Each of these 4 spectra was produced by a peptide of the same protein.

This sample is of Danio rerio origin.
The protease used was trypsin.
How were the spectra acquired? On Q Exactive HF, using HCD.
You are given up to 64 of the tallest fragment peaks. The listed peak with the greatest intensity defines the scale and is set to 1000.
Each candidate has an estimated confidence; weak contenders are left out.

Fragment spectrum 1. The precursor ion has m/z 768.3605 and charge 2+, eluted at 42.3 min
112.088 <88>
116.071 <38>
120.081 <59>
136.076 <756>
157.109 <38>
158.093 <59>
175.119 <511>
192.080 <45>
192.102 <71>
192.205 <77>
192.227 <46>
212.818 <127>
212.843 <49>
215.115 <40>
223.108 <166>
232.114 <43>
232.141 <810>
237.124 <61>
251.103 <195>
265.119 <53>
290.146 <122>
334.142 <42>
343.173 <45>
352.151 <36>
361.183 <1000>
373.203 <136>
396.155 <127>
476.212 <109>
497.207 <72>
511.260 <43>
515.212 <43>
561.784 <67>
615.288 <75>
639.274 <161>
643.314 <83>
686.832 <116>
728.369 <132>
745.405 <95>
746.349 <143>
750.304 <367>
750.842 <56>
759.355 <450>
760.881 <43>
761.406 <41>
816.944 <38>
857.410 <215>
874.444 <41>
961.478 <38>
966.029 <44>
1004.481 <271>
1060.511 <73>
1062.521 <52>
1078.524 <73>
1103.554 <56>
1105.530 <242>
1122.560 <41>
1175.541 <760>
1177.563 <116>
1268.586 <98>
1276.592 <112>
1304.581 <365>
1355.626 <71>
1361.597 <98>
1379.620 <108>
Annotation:
175.119 → y1 +R
232.141 → y2 +G
361.183 → y3 +E
476.212 → y4 +D
745.405 → y6 +LR
373.203 → y6++
874.444 → y7 +E
511.260 → y8++ +F
1122.560 → y9 +T
561.784 → y9++
643.314 → y10++ +Y
686.832 → y11++ +S
251.103 → b2 +YS
515.212 → b4 +YT
1060.511 → b8
1175.541 → b9 +D
1304.581 → b10 +E
1361.597 → b11 +G
157.109 → y1-H2O
158.093 → y1-NH3
215.115 → y2-NH3
343.173 → y3-H2O
615.288 → y5-NH3
728.369 → y6-NH3
857.410 → y7-NH3
1004.481 → y8-NH3
1105.530 → y9-NH3
1268.586 → y10-NH3
1355.626 → y11-NH3
396.155 → b3-H2O
497.207 → b4-H2O
223.108 → a2
1276.592 → a10
759.355 → parent-H2O++
237.124 → internal YT-CO
265.119 → internal YT
334.142 → internal SYT-H2O
352.151 → internal SYT
112.088 → imm. R-NH3
120.081 → imm. F
136.076 → imm. Y
Assignment: YSYTFELRDEGR (prob. 99%)

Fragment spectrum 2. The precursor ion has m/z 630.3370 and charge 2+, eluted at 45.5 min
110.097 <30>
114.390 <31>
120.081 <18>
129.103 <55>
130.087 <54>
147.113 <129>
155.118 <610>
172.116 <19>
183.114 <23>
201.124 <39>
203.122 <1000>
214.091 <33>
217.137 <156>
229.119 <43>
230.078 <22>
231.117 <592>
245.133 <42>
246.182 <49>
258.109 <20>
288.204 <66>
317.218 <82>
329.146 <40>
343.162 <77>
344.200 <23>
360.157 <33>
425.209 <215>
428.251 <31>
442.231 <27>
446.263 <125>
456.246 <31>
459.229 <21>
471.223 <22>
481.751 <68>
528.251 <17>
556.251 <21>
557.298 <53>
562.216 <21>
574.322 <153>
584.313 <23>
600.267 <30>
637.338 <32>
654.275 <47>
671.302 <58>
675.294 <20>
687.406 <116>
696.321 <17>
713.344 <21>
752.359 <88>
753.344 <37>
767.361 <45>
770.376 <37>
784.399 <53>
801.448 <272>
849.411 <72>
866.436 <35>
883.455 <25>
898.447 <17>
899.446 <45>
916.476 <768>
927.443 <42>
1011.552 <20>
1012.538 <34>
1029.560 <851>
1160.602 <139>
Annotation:
147.113 → y1 +K
246.182 → y2 +V
317.218 → y3 +A
446.263 → y4 +E
574.322 → y5 +Q
687.406 → y6 +L
801.448 → y7 +N
916.476 → y8 +D
1029.560 → y9 +I
1160.602 → y10 +M
231.117 → b2 +VM
344.200 → b3 +I
459.229 → b4 +D
129.103 → y1-H2O
130.087 → y1-NH3
428.251 → y4-H2O
557.298 → y5-NH3
899.446 → y8-NH3
1011.552 → y9-H2O
1012.538 → y9-NH3
556.251 → b5-NH3
203.122 → a2
201.124 → internal ID-CO
217.137 → internal MI-CO
229.119 → internal ID
230.078 → internal DN
245.133 → internal MI
258.109 → internal QE
329.146 → internal QEA
343.162 → internal IDN
360.157 → internal MID
442.231 → internal LQEA
456.246 → internal IDNL
471.223 → internal DNLQ
Assignment: VMIDNLQEAVK (prob. 99%)

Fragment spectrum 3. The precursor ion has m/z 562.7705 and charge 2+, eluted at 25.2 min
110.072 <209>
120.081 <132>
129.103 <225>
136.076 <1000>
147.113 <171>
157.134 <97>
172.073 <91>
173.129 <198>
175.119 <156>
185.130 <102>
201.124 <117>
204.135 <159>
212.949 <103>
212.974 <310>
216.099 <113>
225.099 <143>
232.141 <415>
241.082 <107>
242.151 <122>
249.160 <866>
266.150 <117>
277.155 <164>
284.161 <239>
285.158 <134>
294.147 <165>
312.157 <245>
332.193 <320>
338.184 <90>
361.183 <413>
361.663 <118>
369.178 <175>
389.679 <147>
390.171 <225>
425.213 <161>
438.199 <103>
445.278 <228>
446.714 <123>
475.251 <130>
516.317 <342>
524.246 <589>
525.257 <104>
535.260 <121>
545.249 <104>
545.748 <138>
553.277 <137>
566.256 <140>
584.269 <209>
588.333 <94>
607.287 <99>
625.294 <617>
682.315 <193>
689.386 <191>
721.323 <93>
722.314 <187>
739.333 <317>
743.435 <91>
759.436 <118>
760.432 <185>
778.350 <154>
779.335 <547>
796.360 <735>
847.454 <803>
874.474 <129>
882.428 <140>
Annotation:
175.119 → y1 +R
232.141 → y2 +G
361.183 → y3 +E
524.246 → y4 +Y
625.294 → y5 +T
739.333 → y6 +N
796.360 → y7 +G
216.099 → b2 +QS
607.287 → y5-H2O
721.323 → y6-H2O
722.314 → y6-NH3
361.663 → y6-NH3++
778.350 → y7-H2O
779.335 → y7-NH3
389.679 → y7-H2O++
390.171 → y7-NH3++
446.714 → y8-NH3++
312.157 → b3-NH3
369.178 → b4-NH3
584.269 → b6-NH3
172.073 → internal GN
173.129 → internal SI-CO
201.124 → internal SI
285.158 → internal IGN
136.076 → imm. Y
Assignment: QSIGNTYEGR (prob. 99%)
Looks chimeric with: HSLSQEENGSVAIGAGK/3 at m/z 561.95, with y1 147.113, y2 204.135, b2 225.099, y4 332.193, b3 338.184, b4 425.213, y5 445.278, y6 516.317, b5 553.277, b6 682.315, y9 759.436

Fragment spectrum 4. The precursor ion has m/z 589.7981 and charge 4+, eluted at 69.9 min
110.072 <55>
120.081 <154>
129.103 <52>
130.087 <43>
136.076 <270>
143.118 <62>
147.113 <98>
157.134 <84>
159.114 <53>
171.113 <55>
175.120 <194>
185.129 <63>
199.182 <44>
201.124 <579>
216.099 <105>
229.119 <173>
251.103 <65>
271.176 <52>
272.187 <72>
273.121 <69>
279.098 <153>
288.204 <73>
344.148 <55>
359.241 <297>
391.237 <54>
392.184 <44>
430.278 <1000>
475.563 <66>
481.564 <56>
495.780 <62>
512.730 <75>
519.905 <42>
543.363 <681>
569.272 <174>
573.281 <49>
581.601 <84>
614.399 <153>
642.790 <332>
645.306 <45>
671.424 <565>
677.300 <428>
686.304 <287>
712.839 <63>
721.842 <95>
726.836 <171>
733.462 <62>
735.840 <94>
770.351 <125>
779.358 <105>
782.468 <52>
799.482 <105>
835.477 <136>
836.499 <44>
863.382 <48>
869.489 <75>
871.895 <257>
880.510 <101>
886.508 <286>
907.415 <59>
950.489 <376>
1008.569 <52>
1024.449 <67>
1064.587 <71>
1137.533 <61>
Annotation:
175.120 → y1 +R
288.204 → y2 +L
359.241 → y3 +A
430.278 → y4 +A
543.363 → y5 +I
272.187 → y5++
614.399 → y6 +A
671.424 → y7 +G
799.482 → y8 +Q
886.508 → y9 +S
279.098 → b2 +YD
392.184 → b3 +L
1024.449 → b9
512.730 → b9++
1137.533 → b10 +L
569.272 → b10++
642.790 → b11++ +M[Oxidation]
686.304 → b12++ +S
735.840 → b13++ +V
779.358 → b14++ +S
519.905 → b14+++
871.895 → b16++ +QG
581.601 → b16+++
907.415 → b17++ +A
271.176 → y2-NH3
869.489 → y9-NH3
677.300 → b12-H2O++
726.836 → b13-H2O++
770.351 → b14-H2O++
863.382 → b16-NH3++
251.103 → a2
157.134 → internal LA-CO
185.129 → internal LA
201.124 → internal DL-CO
216.099 → internal SQ
229.119 → internal DL
273.121 → internal SQG
110.072 → imm. H
136.076 → imm. Y
Assignment: YDLAAHHSELM[Oxidation]SVSQGAIAALR (prob. 99%)

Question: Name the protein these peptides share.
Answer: Carboxypeptidase B (cpb1, F1QJN9).

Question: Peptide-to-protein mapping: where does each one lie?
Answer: VMIDNLQEAVK (90-100), QSIGNTYEGR (141-150), YDLAAHHSELMSVSQGAIAALR (317-338), YSYTFELRDEGR (372-383).

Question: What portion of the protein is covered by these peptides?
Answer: 55 of 416 residues; coverage 13%.